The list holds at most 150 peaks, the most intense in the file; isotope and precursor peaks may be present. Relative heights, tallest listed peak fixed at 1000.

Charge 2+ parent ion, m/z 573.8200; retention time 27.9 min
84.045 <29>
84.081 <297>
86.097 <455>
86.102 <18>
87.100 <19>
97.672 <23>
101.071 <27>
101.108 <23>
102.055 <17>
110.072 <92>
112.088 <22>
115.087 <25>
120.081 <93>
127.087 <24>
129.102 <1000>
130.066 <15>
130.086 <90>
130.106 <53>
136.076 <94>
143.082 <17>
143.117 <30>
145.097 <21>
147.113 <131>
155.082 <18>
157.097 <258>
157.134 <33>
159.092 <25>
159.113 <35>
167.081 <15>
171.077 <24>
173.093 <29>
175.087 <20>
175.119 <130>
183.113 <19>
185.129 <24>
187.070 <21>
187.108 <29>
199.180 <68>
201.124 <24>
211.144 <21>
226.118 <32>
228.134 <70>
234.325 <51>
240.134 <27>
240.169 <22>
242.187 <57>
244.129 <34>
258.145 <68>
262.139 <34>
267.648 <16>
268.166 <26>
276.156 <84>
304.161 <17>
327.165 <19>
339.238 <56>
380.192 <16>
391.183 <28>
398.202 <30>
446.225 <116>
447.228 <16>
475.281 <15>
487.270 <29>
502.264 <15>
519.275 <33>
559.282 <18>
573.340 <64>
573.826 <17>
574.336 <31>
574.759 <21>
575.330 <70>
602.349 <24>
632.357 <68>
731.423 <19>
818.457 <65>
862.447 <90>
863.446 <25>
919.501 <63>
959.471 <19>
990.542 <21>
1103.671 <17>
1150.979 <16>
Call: (+43.01)-LATSVLKDEK
Probability correct: 99%
Competing matches: none close
Modifications: carbamylation on the N-terminus
Theoretical neutral mass: 1145.6292 Da
Mass error: -3.3 ppm
Share of listed intensity explained: 64%
Protein match: RNA polymerase-associated protein CTR9 homolog (CTR9, Q6PD62)
Protein's organism: Homo sapiens
Observed mass: 1145.625 Da
Peaks accounted for: immonium E-H2O (84.045) | immonium K-NH3 (84.081) | immonium L/I (86.097) | immonium L/I 13C (87.100) | immonium K (101.108) | immonium E (102.055) | a1 (129.102) | y1-NH3 (130.086) | a1 13C (130.106) | int(AT-CO) (145.097) | y1 (147.113) | int(AT-H2O) (155.082) | b1 (157.097) | int(SV-CO) (159.113) | int(AT) (173.093) | int(SV) (187.108) | b2 (228.134) | int(LK) (242.187) | int(KD) (244.129) | y2-H2O (258.145) | y2 (276.156) | y3 (391.183) | b4-H2O (398.202) | y9-NH3(2+) (487.270) | y4 (519.275) | y5 (632.357) | y6 (731.423) | y7 (818.457) | y8 (919.501) | y9 (990.542)

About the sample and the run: Source organism: Homo sapiens. Conditions of this sample: material: lung tissue; clinical group: lung squamous cell carcinoma tumor; method: label-free LC-MS/MS, Q Exactive, basic reversed-phase fractionation; fraction: bRPLC fraction 09. Proteins were proteolysed with trypsin. Fragmentation mode: HCD.